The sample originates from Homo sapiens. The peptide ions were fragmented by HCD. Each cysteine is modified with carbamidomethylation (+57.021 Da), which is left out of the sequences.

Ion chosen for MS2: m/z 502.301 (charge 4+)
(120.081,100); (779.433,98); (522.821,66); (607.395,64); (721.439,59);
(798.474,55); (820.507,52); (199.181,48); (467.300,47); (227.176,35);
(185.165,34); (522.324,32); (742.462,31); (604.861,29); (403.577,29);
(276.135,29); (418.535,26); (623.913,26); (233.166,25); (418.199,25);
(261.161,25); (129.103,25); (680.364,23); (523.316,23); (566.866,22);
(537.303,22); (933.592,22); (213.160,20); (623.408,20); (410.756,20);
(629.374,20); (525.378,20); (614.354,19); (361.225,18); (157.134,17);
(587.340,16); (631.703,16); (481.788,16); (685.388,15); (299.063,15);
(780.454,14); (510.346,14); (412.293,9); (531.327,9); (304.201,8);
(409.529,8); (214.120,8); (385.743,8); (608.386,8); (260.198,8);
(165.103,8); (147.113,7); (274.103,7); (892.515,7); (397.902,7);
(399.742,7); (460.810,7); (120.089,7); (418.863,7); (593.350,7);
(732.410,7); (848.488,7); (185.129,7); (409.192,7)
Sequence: RRVLSGEFQIVNPHLLK - highly likely, 90%
Calculated monoisotopic mass: 2005.1585 Da
Source protein: Ribonucleoside-diphosphate reductase large subunit (RRM1, P23921)
Protein positions: 627-643
Organism: Homo sapiens
Measured neutral mass: 2005.175 Da
Residues whose order the peaks leave open: R1-E7, H14-L15
What each peak is: 120.081 imm(F), 129.103 y1-H2O+, 147.113 y1+, 260.198 y2+, 274.103 int SGE, 304.201 y5++, 361.225 y6++, 403.577 y10+++, 410.756 y7++, 467.300 y8++, 510.346 y4+, 522.821 y9-NH3++, 531.327 y9++, 537.303 b9++, 604.861 y10++, 607.395 y5+, 721.439 y6+, 732.410 y13-H2O++, 780.454 b7-H2O+, 820.507 y7+, 933.592 y8+